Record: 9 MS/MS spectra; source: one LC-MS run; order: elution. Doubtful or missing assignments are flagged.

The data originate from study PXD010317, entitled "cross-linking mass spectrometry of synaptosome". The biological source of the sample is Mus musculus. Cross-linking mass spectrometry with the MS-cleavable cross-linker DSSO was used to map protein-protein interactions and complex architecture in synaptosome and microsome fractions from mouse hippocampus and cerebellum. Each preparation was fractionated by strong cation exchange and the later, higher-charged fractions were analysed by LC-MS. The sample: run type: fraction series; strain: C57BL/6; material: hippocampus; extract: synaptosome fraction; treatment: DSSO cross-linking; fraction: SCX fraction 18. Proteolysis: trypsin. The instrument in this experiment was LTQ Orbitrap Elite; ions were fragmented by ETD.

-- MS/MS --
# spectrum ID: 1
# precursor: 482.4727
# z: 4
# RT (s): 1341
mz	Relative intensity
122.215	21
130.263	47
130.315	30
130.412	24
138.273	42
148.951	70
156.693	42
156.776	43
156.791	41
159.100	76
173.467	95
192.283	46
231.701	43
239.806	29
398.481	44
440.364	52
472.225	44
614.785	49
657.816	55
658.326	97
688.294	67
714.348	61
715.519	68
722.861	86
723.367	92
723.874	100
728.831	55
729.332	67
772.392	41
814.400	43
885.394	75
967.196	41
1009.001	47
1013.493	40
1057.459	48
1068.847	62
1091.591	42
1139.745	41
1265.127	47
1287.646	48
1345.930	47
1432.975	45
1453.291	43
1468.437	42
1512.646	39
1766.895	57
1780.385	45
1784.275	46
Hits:
#1 TVPTHM(+15.99)NDQNREEPSR (0.90)
Elemental formula: C76H123N27O30S; Calculated mass: 1925.8650 Da
Interpreted peaks: [(159.100, "z1"), (885.394, "c15²⁺"), (729.332, "c12²⁺ iso1"), (688.294, "z11²⁺"), (728.831, "c12²⁺"), (614.785, "z10²⁺"), (1057.459, "c9"), (472.225, "z4"), (814.400, "c7"), (1512.646, "z12")]

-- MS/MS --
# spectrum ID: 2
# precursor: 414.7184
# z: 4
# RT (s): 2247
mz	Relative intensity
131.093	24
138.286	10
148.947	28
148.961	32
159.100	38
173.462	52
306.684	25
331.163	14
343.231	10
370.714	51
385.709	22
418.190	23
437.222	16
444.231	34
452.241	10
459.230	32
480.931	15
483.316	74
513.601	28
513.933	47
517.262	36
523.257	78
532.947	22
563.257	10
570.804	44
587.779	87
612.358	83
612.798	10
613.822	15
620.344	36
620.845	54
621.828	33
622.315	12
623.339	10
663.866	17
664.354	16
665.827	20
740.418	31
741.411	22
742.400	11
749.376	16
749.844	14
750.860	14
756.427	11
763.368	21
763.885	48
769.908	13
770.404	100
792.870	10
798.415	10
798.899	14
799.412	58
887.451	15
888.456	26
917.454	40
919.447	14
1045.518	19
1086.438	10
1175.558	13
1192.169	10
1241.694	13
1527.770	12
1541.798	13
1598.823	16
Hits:
#1 TDPSVRPM(+15.99)QERVPK (0.99)
Elemental formula: C69H118N22O23S; Calculated mass: 1654.8461 Da
Interpreted peaks: [(770.404, "c7"), (587.779, "c10²⁺"), (612.358, "z5"), (523.257, "c9²⁺"), (483.316, "z4"), (620.845, "z10²⁺ iso1"), (370.714, "z6²⁺"), (763.885, "c13²⁺"), (513.933, "z13³⁺ iso1"), (570.804, "z9²⁺"), (917.454, "c8"), (620.344, "z10²⁺"), (517.262, "c5"), (444.231, "z7²⁺"), (459.230, "c8²⁺"), (740.418, "z6"), (513.601, "z13³⁺"), (888.456, "z7+H"), (306.684, "z5²⁺"), (131.093, "z1"), (418.190, "c4"), (385.709, "c7²⁺"), (665.827, "c11²⁺"), (1045.518, "c9"), (663.866, "z11²⁺"), (887.451, "z7"), (331.163, "c3"), (769.908, "z13²⁺"), (343.231, "y3")]

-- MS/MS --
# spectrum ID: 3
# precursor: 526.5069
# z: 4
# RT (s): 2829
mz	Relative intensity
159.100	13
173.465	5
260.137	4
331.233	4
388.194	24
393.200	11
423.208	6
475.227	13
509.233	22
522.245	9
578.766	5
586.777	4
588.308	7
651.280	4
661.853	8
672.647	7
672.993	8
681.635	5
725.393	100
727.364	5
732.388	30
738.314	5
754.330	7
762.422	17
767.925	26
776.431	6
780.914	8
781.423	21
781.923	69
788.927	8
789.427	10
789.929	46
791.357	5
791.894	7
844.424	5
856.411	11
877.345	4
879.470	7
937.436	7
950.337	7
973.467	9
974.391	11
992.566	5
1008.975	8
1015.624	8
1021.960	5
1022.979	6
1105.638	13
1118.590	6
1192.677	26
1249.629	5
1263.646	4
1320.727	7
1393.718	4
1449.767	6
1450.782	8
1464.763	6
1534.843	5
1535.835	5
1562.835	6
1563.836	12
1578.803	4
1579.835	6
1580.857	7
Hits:
#1 AAAERAQEAEPPKSEESFR (0.90)
Elemental formula: C88H139N27O33; Calculated mass: 2102.0029 Da
Interpreted peaks: [(159.100, "z1"), (393.200, "z3"), (856.411, "c16²⁺"), (973.467, "c18²⁺"), (522.245, "z4"), (791.894, "c15²⁺"), (672.647, "z18³⁺"), (754.330, "y6"), (937.436, "z16²⁺"), (738.314, "z6"), (844.424, "c8"), (727.364, "c14²⁺"), (651.280, "z5")]

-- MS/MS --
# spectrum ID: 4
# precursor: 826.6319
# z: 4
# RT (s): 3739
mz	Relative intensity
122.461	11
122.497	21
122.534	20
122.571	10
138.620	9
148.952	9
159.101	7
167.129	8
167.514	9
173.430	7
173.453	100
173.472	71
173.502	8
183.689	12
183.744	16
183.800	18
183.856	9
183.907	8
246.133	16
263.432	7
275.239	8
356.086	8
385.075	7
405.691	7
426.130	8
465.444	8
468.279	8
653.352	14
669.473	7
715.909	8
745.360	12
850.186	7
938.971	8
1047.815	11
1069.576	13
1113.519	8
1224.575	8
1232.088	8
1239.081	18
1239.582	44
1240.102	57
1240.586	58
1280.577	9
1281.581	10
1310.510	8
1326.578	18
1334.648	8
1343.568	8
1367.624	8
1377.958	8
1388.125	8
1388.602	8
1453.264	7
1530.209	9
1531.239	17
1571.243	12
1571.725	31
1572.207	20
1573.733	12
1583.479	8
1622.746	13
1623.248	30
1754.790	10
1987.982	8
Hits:
#1 FRFQGNANDPDQNGNNTQSPPSRDVSPTSR (0.60)
#2 anything else (0.40)
Interpreted peaks: [(1326.578, "z25²⁺"), (246.133, "z2"), (653.352, "c5"), (745.360, "z7"), (1573.733, "c29²⁺"), (1530.209, "c28²⁺"), (1280.577, "c23²⁺"), (468.279, "c3"), (159.101, "z1")]

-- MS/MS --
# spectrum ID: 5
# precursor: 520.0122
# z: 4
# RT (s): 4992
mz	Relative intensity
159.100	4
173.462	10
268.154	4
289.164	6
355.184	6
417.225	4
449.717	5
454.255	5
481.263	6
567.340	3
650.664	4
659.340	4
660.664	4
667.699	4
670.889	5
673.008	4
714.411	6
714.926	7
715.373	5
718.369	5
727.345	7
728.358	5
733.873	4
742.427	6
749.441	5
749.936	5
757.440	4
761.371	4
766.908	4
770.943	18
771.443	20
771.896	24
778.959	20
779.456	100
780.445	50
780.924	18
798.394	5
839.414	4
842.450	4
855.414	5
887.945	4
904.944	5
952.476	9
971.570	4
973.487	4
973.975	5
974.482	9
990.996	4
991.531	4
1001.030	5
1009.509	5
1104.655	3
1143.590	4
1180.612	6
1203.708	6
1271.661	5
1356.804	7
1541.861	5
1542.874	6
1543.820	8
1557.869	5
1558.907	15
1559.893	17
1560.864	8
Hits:
#1 (-17.03)-QTFTHNPLLQHDPSHPPK (0.45)
#2 anything else (0.55)
Interpreted peaks: [(974.482, "c17²⁺"), (1180.612, "c10"), (449.717, "z8²⁺"), (761.371, "z7"), (650.664, "z17³⁺"), (659.340, "c11²⁺")]

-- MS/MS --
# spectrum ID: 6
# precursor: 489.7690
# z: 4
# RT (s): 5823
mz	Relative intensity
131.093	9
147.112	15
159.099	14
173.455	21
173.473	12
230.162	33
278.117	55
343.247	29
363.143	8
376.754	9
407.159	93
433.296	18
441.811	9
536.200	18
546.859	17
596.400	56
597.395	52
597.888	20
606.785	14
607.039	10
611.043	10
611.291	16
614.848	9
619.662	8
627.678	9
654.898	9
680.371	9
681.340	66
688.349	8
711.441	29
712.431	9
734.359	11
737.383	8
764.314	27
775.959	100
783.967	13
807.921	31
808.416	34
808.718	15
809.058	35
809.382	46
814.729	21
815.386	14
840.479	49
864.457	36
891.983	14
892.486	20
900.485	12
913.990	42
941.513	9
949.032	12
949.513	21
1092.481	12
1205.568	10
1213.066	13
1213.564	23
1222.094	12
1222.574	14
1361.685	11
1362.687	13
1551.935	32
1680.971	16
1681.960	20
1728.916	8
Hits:
#1 EMEELDTLNIRRPLVK (0.99)
Elemental formula: C84H146N24O27S; Calculated mass: 1955.0510 Da
Interpreted peaks: [(775.959, "z13²⁺"), (407.159, "c3"), (681.340, "c11²⁺"), (596.400, "z5"), (278.117, "c2"), (840.479, "z14²⁺"), (913.990, "c15²⁺"), (864.457, "c14²⁺"), (808.416, "c13²⁺ iso1"), (230.162, "z2"), (807.921, "c13²⁺"), (711.441, "z12²⁺"), (343.247, "z3"), (764.314, "c6"), (536.200, "c4"), (433.296, "z7²⁺"), (546.859, "z9²⁺"), (1680.971, "z14+H"), (147.112, "y1"), (1362.687, "c11 iso1"), (1092.481, "c9"), (1361.685, "c11"), (1205.568, "c10"), (131.093, "z1"), (376.754, "z6²⁺"), (654.898, "z11²⁺")]

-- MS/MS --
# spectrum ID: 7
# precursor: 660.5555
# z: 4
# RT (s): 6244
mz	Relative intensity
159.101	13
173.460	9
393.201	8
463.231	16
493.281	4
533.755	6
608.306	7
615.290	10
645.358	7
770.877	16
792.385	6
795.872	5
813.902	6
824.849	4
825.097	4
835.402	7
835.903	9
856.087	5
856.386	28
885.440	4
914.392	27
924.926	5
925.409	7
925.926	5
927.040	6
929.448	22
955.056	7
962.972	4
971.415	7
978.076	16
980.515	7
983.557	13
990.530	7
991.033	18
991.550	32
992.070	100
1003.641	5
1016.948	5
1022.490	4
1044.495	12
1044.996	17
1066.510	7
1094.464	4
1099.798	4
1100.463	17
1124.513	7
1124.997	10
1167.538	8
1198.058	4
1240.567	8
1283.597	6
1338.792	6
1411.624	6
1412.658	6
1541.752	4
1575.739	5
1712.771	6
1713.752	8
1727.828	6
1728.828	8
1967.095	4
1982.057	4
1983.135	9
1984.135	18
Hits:
#1 GSFALDSPHHYTPIEGTPYC(+57.02)FSR (0.99)
Elemental formula: C119H167N31O36S; Calculated mass: 2638.1911 Da
Interpreted peaks: [(856.386, "z14²⁺"), (914.392, "z7"), (929.448, "c9"), (1044.996, "c19²⁺ iso1"), (1100.463, "z9"), (770.877, "c14²⁺"), (159.101, "z1"), (1044.495, "c19²⁺"), (615.290, "c11²⁺"), (835.903, "c15²⁺ iso1"), (393.201, "z3"), (1124.513, "c20²⁺"), (971.415, "z8"), (835.402, "c15²⁺"), (608.306, "c6"), (1066.510, "c10"), (792.385, "c8"), (1411.624, "z12"), (1283.597, "z22²⁺"), (1412.658, "z12+H"), (1712.771, "z14+H"), (533.755, "c10²⁺"), (1016.948, "z17²⁺"), (924.926, "z15²⁺"), (1198.058, "c21²⁺"), (493.281, "c5"), (962.972, "c18²⁺")]

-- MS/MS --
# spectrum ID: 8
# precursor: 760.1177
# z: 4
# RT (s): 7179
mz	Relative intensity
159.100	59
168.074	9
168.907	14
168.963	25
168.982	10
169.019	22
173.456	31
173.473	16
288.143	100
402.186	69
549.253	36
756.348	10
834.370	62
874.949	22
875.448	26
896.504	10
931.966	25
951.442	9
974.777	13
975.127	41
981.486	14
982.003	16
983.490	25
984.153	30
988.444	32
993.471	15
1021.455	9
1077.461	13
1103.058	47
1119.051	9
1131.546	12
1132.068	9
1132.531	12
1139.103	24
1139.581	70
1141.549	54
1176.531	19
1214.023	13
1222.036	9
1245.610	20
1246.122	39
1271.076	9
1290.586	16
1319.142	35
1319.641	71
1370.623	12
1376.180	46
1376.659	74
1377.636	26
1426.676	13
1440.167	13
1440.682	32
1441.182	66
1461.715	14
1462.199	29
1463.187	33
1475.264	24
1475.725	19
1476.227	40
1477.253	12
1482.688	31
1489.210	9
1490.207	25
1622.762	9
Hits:
#1 VALQALGVADGGERC(+57.02)PHNVGWMPGFNER (0.90)
Elemental formula: C131H201N41O39S2; Calculated mass: 3036.4447 Da
Interpreted peaks: [(288.143, "z2"), (1319.641, "c25²⁺ iso1"), (402.186, "z3"), (1441.182, "c27²⁺ iso1"), (834.370, "z7"), (159.100, "z1"), (1103.058, "c21²⁺"), (1376.180, "c26²⁺"), (1246.122, "c24²⁺ iso1"), (549.253, "z4"), (1319.142, "c25²⁺"), (1440.682, "c27²⁺"), (875.448, "c17²⁺ iso1"), (931.966, "c18²⁺"), (874.949, "c17²⁺"), (1245.610, "c24²⁺"), (1176.531, "z10"), (1290.586, "z11"), (981.486, "c19²⁺"), (974.777, "z27³⁺"), (1077.461, "z9"), (1021.455, "z8+H")]

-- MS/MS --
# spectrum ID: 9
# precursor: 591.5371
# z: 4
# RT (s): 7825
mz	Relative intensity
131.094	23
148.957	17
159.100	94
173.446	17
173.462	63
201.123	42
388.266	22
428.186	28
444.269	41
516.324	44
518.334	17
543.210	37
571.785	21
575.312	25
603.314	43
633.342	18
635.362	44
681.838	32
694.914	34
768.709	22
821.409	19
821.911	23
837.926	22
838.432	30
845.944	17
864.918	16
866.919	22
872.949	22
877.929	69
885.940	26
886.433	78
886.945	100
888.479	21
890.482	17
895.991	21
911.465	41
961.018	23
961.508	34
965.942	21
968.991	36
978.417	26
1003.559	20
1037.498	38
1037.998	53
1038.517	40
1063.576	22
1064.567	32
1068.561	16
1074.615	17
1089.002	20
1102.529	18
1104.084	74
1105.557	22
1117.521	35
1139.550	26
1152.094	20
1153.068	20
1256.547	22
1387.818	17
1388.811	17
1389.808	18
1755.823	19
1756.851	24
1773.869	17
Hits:
#1 ATMIAAGDLQEFVPFGRDHC(+57.02)K (0.90)
Elemental formula: C103H159N29O31S2; Calculated mass: 2362.1198 Da
Interpreted peaks: [(1037.998, "c19²⁺ iso1"), (911.465, "c17²⁺"), (1037.498, "c19²⁺"), (543.210, "z4"), (968.991, "c18²⁺"), (1117.521, "c20²⁺"), (428.186, "z3"), (575.312, "c6-H"), (131.094, "z1"), (965.942, "z17²⁺"), (633.342, "c7")]